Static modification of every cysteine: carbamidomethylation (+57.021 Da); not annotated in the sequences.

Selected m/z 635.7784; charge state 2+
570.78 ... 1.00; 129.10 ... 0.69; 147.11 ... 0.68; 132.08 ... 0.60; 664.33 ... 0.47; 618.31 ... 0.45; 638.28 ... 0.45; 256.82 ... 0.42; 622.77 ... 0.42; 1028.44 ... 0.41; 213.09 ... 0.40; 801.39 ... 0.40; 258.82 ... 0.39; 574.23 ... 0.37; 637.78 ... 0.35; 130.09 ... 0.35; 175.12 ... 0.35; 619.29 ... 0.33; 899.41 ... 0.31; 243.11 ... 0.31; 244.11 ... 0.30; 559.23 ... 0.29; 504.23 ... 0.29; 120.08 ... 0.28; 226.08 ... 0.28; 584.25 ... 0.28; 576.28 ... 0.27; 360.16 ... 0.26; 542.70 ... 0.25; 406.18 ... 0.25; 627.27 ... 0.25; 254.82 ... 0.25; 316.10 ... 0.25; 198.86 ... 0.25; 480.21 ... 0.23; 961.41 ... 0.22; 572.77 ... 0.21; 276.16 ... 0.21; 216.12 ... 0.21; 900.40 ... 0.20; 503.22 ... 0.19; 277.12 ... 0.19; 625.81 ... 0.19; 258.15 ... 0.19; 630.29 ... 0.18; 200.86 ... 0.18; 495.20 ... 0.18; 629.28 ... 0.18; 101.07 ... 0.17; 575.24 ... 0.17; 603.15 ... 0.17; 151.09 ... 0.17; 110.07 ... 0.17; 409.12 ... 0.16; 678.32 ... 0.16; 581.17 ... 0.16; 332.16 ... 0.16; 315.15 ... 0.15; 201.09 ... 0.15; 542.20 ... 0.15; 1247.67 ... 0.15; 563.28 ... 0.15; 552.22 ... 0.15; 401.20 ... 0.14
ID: NQESGNWQSAK and a sodium ion in place of a proton (+21.982 Da), position not fixed by the fragments, probability 0.30
Assignments: 147.11 (y1 +K); 1028.44 (y9); 243.11 (b2 +NQ); 129.10 (y1-H2O); 130.09 (y1-NH3); 226.08 (b2-NH3); 627.27 (parent-NH3++); 101.07 (Imm-Q)

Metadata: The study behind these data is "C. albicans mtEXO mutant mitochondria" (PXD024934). The sample was sourced from Candida albicans. Sample conditions: material: isolated mitochondria; extract: FASP trypsin digest. Cleaved with trypsin. Mass spectrometer: LTQ Orbitrap Elite. Fragmentation method: HCD.